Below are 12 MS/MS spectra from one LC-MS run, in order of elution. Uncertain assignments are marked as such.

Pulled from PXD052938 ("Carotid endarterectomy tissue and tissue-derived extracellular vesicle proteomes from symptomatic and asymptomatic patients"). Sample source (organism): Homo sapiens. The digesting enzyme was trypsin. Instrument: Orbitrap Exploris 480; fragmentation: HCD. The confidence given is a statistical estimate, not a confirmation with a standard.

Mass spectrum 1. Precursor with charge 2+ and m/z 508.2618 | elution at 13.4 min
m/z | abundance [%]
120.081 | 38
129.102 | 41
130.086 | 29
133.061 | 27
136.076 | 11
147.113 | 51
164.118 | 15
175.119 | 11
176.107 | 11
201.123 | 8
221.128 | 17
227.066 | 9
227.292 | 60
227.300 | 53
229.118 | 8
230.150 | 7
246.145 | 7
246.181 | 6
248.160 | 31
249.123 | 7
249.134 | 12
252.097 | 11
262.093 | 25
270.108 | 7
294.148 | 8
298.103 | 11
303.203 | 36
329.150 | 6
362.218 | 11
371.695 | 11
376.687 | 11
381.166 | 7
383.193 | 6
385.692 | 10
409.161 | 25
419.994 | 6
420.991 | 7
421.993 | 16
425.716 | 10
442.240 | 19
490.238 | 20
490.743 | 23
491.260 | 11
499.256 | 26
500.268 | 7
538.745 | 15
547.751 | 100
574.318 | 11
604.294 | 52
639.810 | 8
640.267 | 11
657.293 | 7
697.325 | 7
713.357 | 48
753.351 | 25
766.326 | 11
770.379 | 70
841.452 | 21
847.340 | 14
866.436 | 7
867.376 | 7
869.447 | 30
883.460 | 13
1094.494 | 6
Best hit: not identified

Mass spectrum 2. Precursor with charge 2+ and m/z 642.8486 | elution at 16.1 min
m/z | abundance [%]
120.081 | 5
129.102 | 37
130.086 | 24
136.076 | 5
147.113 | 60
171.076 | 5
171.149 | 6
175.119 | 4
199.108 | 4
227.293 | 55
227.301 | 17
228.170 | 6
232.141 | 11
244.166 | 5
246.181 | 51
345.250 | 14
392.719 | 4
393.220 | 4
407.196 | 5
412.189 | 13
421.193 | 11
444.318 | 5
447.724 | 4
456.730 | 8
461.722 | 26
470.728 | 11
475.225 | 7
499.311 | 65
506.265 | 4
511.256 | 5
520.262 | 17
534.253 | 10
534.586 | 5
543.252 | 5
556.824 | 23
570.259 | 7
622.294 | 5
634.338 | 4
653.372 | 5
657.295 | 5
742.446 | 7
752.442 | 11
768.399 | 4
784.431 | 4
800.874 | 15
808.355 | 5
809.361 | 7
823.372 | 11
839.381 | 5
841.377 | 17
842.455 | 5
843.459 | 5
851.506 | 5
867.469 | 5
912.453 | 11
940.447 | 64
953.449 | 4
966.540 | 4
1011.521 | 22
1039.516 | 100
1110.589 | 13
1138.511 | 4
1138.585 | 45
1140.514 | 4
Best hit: GDDVRNPSVVVK (high)
Matched intensity: 71%; Organism: Homo sapiens
Fragment ions: 129.102 (y1-H2O+); 130.086 (y1-NH3+); 147.113 (y1+); 228.170 (y2-H2O+); 246.181 (y2+); 345.250 (y3+); 412.189 (b8-H2O++); 421.193 (b8++); 444.318 (y4+); 461.722 (b9-H2O++); 470.728 (b9++); 499.311 (y9++); 511.256 (b10-H2O++); 520.262 (b10++); 543.252 (b5+); 556.824 (y10++); 634.338 (precursor-NH3++); 657.295 (b6+); 742.446 (y7+); 823.372 (b8-H2O+); 841.377 (b8+); 912.453 (a9+); 940.447 (b9+); 1011.521 (a10+); 1039.516 (b10+); 1110.589 (a11+); 1138.585 (b11+)

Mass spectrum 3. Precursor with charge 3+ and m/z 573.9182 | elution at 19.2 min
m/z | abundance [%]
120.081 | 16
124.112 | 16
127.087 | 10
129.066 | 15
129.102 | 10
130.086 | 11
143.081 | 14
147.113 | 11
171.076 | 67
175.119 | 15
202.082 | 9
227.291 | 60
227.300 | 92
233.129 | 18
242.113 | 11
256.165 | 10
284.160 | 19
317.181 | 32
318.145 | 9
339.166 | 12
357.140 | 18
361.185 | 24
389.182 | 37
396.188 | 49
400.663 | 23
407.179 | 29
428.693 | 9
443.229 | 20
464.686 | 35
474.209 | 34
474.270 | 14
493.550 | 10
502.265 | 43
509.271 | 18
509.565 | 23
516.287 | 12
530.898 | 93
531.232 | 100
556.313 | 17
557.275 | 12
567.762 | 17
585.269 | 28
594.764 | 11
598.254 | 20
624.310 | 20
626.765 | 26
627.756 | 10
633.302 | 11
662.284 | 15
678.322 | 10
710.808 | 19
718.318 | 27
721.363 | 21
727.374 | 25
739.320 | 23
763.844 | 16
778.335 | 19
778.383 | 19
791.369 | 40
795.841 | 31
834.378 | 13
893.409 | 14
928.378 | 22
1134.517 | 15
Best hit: none found

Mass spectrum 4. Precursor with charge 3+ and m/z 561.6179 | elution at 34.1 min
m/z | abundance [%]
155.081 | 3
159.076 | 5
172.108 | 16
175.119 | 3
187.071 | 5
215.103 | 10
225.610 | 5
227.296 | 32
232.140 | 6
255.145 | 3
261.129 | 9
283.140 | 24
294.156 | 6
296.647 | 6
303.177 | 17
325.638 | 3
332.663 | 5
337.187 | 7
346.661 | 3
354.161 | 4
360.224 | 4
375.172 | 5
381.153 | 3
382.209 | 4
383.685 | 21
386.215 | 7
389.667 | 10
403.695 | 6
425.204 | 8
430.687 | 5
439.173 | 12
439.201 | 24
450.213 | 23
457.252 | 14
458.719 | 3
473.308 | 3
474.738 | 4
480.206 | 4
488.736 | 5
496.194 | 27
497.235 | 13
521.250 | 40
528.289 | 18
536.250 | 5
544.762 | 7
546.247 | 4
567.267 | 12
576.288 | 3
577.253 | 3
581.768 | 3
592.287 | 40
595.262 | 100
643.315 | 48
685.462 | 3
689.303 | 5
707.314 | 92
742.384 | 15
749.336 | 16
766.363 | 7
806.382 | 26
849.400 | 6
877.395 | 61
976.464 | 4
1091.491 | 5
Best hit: unknown

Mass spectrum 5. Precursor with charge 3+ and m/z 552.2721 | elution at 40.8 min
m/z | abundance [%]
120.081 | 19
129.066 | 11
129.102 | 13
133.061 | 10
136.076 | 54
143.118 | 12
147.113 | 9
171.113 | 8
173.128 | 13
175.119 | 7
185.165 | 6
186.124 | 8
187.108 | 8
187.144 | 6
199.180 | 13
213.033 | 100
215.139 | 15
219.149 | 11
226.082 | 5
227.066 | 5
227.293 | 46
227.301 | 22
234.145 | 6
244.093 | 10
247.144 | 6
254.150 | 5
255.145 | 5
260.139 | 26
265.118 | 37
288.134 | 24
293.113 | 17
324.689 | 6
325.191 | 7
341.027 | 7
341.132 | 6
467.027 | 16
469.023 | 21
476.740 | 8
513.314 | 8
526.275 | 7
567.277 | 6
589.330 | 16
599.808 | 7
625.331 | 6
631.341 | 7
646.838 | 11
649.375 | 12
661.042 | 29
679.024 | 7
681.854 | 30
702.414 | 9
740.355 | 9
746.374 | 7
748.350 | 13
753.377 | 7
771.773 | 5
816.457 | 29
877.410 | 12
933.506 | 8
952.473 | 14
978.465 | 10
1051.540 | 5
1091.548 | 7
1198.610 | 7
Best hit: DQNVFVAQK[+58.0055]GFESK (low)
Fragment ions: 120.081 (immonium F); 129.102 (y1-H2O+); 147.113 (y1+); 226.082 (b2-H2O+); 227.066 (b2-NH3+); 234.145 (y2+); 244.093 (b2+); 476.740 (y8++); 526.275 (y9++); 567.277 (y5+); 599.808 (y10++); 753.377 (y6+); 952.473 (y8+); 1051.540 (y9+); 1198.610 (y10+)

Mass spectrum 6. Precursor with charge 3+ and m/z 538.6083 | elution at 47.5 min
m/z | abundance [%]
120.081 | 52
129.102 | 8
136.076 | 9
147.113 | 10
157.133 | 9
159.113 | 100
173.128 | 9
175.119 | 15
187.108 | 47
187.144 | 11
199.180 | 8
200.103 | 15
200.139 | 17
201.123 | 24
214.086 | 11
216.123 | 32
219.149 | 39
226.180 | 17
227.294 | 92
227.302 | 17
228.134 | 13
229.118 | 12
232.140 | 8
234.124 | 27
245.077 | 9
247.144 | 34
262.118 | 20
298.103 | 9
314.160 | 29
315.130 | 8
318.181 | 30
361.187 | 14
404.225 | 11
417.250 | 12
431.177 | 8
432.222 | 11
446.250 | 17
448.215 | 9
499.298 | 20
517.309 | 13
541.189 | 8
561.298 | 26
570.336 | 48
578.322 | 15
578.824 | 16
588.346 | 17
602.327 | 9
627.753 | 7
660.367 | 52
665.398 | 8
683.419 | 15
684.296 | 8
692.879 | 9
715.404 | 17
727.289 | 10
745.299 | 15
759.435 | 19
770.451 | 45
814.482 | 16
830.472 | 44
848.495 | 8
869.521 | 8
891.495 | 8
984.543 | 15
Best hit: SVEDAQDVSLALT[-18.0106]QR (very low); alternatively SVEDAQDVS[-18.0106]LALTQR (very low)
Fragment ions under the best match: 159.113 (a2+); 175.119 (y1+); 187.108 (b2+); 315.130 (internal DAQ); 431.177 (b4+); 499.298 (y4+); 570.336 (y5+); 683.419 (y6+); 727.289 (b7-H2O+); 745.299 (b7+); 770.451 (y7+); 869.521 (y8+); 984.543 (y9+)

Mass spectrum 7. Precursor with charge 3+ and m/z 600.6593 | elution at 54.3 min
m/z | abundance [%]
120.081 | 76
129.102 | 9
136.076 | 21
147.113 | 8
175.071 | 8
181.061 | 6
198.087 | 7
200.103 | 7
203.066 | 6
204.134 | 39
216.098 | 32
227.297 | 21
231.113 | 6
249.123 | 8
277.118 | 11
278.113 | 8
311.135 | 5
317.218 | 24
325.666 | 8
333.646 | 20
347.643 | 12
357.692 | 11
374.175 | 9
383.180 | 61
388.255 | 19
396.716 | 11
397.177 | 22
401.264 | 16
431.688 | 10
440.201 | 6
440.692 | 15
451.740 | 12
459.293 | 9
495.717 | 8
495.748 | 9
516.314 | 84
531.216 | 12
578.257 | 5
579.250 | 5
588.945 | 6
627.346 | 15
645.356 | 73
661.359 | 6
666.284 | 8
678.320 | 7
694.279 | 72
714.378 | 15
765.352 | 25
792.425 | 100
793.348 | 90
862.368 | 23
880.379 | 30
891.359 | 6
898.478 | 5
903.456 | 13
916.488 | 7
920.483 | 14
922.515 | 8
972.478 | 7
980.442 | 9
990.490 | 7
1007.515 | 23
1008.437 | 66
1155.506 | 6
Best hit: no reliable match

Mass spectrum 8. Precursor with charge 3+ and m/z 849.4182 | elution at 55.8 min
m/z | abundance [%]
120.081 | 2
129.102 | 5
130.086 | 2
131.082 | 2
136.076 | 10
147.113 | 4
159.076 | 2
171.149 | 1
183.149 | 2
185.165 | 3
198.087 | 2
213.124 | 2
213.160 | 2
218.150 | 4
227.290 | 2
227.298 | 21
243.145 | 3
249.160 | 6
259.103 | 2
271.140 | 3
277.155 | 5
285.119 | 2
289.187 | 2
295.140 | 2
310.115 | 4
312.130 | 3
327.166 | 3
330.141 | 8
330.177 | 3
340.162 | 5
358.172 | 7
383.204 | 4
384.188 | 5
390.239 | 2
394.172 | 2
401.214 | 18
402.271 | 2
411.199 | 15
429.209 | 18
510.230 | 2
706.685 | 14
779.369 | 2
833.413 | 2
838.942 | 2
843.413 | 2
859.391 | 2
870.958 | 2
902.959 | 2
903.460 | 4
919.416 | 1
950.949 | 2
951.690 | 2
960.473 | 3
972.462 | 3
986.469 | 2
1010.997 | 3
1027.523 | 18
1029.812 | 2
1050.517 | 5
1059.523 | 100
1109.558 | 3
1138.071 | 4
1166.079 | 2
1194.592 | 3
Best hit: ASGGGVPTDEEQATGLEREIM[+15.9949]LAAK (fairly high)
Matched intensity: 65%; Organism: Homo sapiens
Fragment ions: 129.102 (y1-H2O+); 130.086 (y1-NH3+); 131.082 (a2+); 147.113 (y1+); 159.076 (b2+); 198.087 (b3-H2O+); 218.150 (y2+); 259.103 (internal SGGG); 271.140 (internal GGGV); 289.187 (y3+); 312.130 (b5-H2O+); 330.141 (b5+); 358.172 (internal QATG); 401.214 (a6+); 402.271 (y4+); 411.199 (b6-H2O+); 429.209 (b6+); 843.413 (precursor-H2O+++); 870.958 (y16-CH4SO++); 902.959 (y16++); 903.460 (y16++ M+1); 960.473 (y17++); 1010.997 (y18++); 1027.523 (y19-CH4SO++); 1050.517 (y19-H2O++); 1059.523 (y19++); 1166.079 (y22++); 1194.592 (y23++)

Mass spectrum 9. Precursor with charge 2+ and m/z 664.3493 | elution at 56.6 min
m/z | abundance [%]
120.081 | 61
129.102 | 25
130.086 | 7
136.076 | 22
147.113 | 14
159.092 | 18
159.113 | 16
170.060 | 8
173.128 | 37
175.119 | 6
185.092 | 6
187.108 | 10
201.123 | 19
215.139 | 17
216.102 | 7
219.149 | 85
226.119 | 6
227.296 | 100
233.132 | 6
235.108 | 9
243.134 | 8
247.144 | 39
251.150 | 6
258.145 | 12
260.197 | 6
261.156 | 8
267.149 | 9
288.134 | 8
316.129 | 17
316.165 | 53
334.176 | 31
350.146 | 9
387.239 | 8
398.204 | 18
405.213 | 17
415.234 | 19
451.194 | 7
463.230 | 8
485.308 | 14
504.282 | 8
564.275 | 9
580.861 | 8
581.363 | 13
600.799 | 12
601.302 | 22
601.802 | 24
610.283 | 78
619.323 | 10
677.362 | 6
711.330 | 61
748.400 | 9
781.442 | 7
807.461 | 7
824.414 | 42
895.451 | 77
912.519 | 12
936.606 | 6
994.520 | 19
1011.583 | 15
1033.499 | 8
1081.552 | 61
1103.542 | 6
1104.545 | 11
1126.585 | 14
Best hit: VFSVAITPDHLE (high)
Matched intensity: 58%; Organism: Homo sapiens
Fragment ions: 120.081 (immonium F); 159.113 (internal SV-CO); 187.108 (internal SV); 215.139 (internal IT); 219.149 (a2+); 235.108 (internal FS); 243.134 (y2-H2O+); 247.144 (b2+); 251.150 (internal HL); 258.145 (internal SVA); 316.165 (b3-H2O+); 334.176 (b3+); 350.146 (internal PDH); 398.204 (y3+); 405.213 (internal FSVA); 415.234 (b4-H2O+); 451.194 (internal TPDH); 463.230 (internal PDHL); 504.282 (b5+); 610.283 (y5+); 711.330 (y6+); 824.414 (y7+); 895.451 (y8+); 994.520 (y9+); 1081.552 (y10+)

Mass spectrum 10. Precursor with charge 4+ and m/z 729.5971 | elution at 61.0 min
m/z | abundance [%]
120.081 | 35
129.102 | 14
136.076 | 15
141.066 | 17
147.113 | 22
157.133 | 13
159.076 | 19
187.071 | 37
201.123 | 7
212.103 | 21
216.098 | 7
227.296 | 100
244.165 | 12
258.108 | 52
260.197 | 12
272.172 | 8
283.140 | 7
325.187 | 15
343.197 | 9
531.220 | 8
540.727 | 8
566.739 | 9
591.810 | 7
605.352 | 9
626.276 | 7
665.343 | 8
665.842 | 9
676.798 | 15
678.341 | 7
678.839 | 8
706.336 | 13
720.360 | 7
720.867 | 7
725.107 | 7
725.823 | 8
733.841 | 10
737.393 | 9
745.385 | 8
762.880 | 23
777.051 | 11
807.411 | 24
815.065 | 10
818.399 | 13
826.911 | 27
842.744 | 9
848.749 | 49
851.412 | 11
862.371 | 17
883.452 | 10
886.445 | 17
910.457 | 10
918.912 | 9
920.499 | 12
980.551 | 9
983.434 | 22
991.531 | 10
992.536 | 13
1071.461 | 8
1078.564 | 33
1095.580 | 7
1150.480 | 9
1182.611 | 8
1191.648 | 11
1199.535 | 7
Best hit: QYSHEGTFEAIQLDDERIDSLSSFK (low)
Fragment ions: 120.081 (immonium F); 129.102 (y1-H2O+); 136.076 (immonium Y); 147.113 (y1+); 531.220 (b9-H2O++); 566.739 (b10-H2O++); 706.336 (y12++); 762.880 (y13++); 818.399 (y14-NH3++); 826.911 (y14++); 883.452 (y15++); 910.457 (y16-NH3++); 1150.480 (b10+)

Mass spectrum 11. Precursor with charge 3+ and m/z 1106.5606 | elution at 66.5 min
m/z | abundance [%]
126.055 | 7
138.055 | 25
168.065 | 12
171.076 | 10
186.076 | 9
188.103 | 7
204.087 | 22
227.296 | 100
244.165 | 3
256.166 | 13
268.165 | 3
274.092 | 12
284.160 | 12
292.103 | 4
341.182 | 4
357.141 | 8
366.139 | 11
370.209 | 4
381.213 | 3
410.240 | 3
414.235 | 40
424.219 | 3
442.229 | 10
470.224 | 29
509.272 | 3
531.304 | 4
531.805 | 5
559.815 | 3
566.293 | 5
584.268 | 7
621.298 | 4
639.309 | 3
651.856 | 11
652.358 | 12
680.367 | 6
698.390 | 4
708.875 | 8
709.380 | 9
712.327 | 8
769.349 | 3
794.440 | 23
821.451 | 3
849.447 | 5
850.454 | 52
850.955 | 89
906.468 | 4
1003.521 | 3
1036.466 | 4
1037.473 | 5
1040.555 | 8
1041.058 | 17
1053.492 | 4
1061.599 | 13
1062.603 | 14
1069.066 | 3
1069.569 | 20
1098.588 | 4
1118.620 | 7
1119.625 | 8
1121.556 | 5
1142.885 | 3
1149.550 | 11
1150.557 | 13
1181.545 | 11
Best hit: GEP[+15.9949]GIP[+15.9949]GDQGLQGPP[+15.9949]GIP[+15.9949]GIGGPSGPIGPP[+15.9949]GIP[+15.9949]GPK (very low)
Fragment ions: 244.165 (y2+); 268.165 (internal GPI); 284.160 (y3-NH3+); 341.182 (internal GIP[+15.9949]G); 357.141 (b4+); 381.213 (internal PP[+15.9949]GI); 414.235 (y4+); 442.229 (a5+); 470.224 (b5+); 509.272 (internal PSGPIG); 531.304 (y11++); 531.805 (y11++ M+1); 559.815 (y12++); 584.268 (internal P[+15.9949]GDQGL); 651.856 (y14++); 652.358 (y14++ M+1); 680.367 (y15++); 708.875 (y16++); 709.380 (y16++ M+1); 794.440 (y8+); 850.454 (y19++); 850.955 (y19++ M+1); 1036.466 (b11-NH3+); 1040.555 (y23++); 1041.058 (y23++ M+1); 1053.492 (b11+); 1061.599 (y11+); 1062.603 (y11+ M+1); 1069.066 (y24++); 1118.620 (y12+); 1119.625 (y12+ M+1); 1181.545 (b12+)

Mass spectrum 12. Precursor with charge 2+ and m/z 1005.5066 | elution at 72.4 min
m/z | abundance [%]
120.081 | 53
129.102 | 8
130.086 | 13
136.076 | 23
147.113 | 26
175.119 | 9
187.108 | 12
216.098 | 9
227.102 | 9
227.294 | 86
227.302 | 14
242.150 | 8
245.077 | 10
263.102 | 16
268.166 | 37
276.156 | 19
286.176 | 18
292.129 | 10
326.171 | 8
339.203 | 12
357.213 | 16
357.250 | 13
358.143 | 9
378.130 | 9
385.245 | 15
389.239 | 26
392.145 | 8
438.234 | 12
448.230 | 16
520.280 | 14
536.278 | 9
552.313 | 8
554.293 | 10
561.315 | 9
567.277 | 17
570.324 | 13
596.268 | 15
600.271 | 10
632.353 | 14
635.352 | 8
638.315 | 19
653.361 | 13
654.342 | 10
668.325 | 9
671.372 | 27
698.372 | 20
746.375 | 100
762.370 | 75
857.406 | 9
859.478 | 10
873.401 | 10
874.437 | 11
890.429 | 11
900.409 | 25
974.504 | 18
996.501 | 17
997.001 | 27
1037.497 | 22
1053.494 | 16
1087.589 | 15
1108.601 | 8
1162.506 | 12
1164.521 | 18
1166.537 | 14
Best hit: QLQNEFYLDQVALSWR (fairly high)
Matched intensity: 20%; Organism: Homo sapiens
Fragment ions: 120.081 (immonium F); 136.076 (immonium Y); 175.119 (y1+); 242.150 (b2+); 448.230 (y3+); 561.315 (y4+); 596.268 (b5-NH3+); 632.353 (y5+); 859.478 (y7+); 974.504 (y8+); 996.501 (precursor-H2O++); 997.001 (precursor-NH3++); 1087.589 (y9+)